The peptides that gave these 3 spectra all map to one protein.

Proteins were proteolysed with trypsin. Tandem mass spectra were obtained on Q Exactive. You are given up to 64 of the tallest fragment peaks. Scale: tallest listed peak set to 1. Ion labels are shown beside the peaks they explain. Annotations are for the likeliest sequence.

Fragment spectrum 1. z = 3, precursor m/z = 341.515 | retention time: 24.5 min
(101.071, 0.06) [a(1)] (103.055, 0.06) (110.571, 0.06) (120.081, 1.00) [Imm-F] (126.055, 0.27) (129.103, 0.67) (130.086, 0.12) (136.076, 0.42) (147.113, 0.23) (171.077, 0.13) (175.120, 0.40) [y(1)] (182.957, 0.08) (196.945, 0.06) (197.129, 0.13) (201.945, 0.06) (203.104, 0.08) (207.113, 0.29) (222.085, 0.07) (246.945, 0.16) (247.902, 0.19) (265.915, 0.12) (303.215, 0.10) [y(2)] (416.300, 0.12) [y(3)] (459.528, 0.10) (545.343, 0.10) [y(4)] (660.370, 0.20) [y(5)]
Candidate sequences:
1) QSFDEIKR (0.99)

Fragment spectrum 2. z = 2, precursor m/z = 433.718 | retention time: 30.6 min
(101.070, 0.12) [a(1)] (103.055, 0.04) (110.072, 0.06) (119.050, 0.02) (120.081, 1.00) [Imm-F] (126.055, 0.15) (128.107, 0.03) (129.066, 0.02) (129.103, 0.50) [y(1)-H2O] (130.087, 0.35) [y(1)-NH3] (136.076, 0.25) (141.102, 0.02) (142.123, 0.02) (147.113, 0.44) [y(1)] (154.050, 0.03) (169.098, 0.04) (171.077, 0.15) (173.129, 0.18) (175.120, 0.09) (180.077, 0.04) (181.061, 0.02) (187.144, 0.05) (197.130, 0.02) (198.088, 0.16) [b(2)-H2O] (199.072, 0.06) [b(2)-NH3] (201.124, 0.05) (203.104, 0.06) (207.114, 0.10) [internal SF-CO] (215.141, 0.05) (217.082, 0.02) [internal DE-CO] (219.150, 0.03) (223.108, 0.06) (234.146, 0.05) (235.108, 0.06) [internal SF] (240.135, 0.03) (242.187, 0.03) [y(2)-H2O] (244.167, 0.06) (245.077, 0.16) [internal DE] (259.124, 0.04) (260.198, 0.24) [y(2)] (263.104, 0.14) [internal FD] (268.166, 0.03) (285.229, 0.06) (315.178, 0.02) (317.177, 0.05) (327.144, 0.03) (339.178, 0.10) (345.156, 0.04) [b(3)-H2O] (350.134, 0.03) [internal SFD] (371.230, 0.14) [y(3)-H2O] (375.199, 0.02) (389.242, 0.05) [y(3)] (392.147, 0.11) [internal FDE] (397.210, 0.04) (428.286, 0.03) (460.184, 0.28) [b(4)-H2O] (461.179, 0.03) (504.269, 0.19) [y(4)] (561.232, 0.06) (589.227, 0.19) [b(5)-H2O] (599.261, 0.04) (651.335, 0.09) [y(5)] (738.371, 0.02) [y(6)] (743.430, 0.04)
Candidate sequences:
1) QSFDEIK (0.99)

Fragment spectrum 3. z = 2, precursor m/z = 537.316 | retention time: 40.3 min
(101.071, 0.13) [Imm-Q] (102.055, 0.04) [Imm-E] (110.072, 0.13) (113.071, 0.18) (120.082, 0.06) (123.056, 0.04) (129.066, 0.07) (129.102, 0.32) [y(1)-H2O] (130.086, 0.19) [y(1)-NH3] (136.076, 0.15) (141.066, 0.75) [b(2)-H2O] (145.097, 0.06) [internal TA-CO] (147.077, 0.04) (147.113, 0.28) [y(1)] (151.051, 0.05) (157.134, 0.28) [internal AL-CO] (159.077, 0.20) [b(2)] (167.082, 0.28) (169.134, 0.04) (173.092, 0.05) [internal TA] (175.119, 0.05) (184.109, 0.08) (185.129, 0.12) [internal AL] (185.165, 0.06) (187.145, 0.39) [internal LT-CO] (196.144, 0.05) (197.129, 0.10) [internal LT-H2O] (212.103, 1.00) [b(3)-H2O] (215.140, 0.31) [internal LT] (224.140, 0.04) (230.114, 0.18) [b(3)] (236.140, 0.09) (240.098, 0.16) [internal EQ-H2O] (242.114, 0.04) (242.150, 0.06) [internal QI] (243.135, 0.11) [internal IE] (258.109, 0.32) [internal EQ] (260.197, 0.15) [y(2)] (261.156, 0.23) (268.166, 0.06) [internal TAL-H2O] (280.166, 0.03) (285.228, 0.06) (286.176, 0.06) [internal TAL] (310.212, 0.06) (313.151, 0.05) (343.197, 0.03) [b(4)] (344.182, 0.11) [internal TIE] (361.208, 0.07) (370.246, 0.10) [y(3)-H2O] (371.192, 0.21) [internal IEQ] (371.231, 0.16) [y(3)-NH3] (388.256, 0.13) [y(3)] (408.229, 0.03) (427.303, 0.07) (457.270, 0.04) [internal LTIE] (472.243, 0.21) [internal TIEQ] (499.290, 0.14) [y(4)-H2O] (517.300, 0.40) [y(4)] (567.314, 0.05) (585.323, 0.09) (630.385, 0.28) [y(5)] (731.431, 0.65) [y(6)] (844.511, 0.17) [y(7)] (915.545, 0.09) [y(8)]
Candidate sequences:
1) GTALTIEQIK (0.99)

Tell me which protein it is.
Tyrosine-protein kinase G-rich domain-containing protein (HMPREF9195_00263, A0AA87NMZ6, Treponema medium).

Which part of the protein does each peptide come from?
QSFDEIK (205-211), QSFDEIKR (205-212), GTALTIEQIK (232-241).

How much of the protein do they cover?
18 of 337 residues (5%).